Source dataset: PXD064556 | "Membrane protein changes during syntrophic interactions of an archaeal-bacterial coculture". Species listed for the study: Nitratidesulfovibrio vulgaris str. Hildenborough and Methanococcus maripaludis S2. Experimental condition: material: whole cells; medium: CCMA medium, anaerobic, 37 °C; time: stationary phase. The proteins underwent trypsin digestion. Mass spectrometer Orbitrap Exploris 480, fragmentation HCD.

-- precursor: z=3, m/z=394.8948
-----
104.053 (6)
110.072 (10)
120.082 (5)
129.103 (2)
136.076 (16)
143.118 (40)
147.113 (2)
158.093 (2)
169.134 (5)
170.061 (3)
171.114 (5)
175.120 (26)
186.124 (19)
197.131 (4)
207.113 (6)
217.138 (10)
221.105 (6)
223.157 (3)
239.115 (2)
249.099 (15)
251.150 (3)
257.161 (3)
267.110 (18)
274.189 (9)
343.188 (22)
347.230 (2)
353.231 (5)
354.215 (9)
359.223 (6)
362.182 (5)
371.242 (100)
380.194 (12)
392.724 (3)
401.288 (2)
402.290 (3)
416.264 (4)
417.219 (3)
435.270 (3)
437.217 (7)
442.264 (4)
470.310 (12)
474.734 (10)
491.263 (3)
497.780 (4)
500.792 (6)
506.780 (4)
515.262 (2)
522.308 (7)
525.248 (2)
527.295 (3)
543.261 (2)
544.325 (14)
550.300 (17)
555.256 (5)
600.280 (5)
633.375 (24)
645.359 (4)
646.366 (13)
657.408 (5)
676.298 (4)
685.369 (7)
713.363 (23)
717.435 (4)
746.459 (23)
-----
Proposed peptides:
1) GIEHLYVPVR, probability 99%
Modifications: none; Molecular formula: C55H87N15O14; Calculated mass: 1181.6557 Da; Precursor mass error: +5.8 ppm; Backbone bonds with an ion: 8 of 9; Protein match: Phosphoribosylformylglycinamidine synthase I (purQ, Q72BL3); Location: 158-167; Taxon: Nitratidesulfovibrio vulgaris; Observed mass: 1181.663 Da; Order taken from the database: G1-I2
Ion assignments: {"110.072": "H immonium", "136.076": "Y immonium", "143.118": "a2", "158.093": "y1-NH3", "169.134": "int(VP-CO)", "171.114": "b2", "175.120": "y1", "186.124": "y3^2+", "197.131": "int(VP)", "223.157": "int(HL-CO)", "239.115": "int(EH-CO)", "249.099": "int(EH-H2O)", "251.150": "int(HL)", "257.161": "y2-NH3", "267.110": "int(EH)", "274.189": "y2", "353.231": "y3-H2O", "354.215": "y3-NH3", "362.182": "int(IEH-H2O)", "371.242": "y3", "380.194": "int(IEH)", "437.217": "b4", "442.264": "y7^2+", "470.310": "y4", "497.780": "y8-H2O^2+", "506.780": "y8^2+", "522.308": "a5", "543.261": "int(EHLY)", "550.300": "b5", "633.375": "y5", "685.369": "a6", "713.363": "b6", "746.459": "y6"}